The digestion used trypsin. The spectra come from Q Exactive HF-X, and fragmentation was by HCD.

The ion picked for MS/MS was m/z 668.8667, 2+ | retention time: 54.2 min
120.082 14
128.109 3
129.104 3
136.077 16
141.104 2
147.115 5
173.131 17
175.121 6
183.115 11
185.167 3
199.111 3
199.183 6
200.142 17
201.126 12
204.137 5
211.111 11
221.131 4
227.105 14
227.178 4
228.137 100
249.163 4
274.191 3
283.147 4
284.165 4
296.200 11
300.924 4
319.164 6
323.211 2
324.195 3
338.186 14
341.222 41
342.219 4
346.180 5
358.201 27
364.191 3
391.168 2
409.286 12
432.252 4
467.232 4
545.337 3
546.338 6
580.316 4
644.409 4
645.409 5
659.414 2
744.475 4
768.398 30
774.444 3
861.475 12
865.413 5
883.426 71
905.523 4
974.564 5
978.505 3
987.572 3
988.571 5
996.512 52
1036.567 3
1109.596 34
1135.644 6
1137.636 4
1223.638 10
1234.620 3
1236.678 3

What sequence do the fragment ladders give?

For precursor m/z 668.8667 and charge 2+: neutral mass 1335.719 Da.

y series | from C-terminus | start H2O + H+ (19.018):
y1 175.121: +156.103 = R
y2 338.186: +163.065 = Y
y3 467.232: +129.046 = E
y4 580.316: +113.084 = L/I
y6 768.398: +188.082 = possibly S + T (order not shown)
y7 883.426: +115.028 = D
y8 996.512: +113.086 = L/I
y9 1109.596: +113.084 = L/I
y10 1223.638: +114.042 = N
Last y -> MH+ (whole peptide): 113.09 = L/I

b series, read from the N-terminus, beginning at a proton (1.007):
b2 228.137: +227.130 = possibly A + R, or L/I + N, or Q + V (order not shown)
b3 341.222: +113.085 = L/I

Reading, N- to C-terminus: LNLLD<gap 188.082>LEYR (unresolved stretches are given as masses). Any L could be I.

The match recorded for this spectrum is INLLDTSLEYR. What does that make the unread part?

188.082 = TS (calculated 188.080)
Total: 1335.703 Da calculated, 1335.719 Da from the precursor.

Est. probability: 0.99
Annotation: b2 228.137, y7 883.426, y8 996.512, b3 341.222, y9 1109.596, y6 768.398, a2 200.142, imm. Y 136.077, y2 338.186, b2-NH3 211.111, y10 1223.638, int LL-CO 199.183, y1 175.121, y7-H2O 865.413, y4 580.316, y3 467.232, int LL 227.178, y8-H2O 978.505, b3-NH3 324.195, b3-H2O 323.211
Further peaks fit a co-eluting peptide: VTFDQVVLIDGK/2 at m/z 667.38, with y1 147.115, b2 201.126, y2 204.137, y3 319.164, y4 432.252, y5 545.337, y6 644.409